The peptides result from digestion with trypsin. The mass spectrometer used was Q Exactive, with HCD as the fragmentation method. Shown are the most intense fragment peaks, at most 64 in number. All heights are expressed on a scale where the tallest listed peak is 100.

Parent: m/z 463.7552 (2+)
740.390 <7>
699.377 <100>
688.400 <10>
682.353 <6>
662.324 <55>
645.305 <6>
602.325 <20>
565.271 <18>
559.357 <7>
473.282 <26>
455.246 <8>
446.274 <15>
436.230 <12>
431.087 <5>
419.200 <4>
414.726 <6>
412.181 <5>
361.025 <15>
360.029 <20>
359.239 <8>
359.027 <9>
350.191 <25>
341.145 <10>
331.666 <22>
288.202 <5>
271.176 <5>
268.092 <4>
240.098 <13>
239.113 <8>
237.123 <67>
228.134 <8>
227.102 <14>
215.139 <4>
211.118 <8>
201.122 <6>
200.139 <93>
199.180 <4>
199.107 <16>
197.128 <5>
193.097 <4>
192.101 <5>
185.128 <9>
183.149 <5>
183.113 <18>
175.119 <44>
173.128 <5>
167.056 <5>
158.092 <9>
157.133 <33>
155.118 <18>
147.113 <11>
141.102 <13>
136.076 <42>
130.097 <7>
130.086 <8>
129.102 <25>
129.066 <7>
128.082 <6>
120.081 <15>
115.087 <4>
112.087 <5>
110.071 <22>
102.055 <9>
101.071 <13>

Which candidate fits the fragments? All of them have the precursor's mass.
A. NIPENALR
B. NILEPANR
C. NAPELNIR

A fits best. Matches among the b and y ions: 8 for A, 4 for B and 3 for C.

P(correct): 99%
Assignments:
- y1, 175.119
- y2, 288.202
- y3, 359.239
- y4, 473.282
- y5, 602.325
- y6, 699.377
- y6++, 350.191
- b2, 228.134
- y1-NH3, 158.092
- y2-NH3, 271.176
- y6-NH3, 682.353
- a2, 200.139
- p-NH3++, 455.246
- internal PEN, 341.145
- internal PENA, 412.181
- imm E, 102.055
- imm R-NH3, 112.087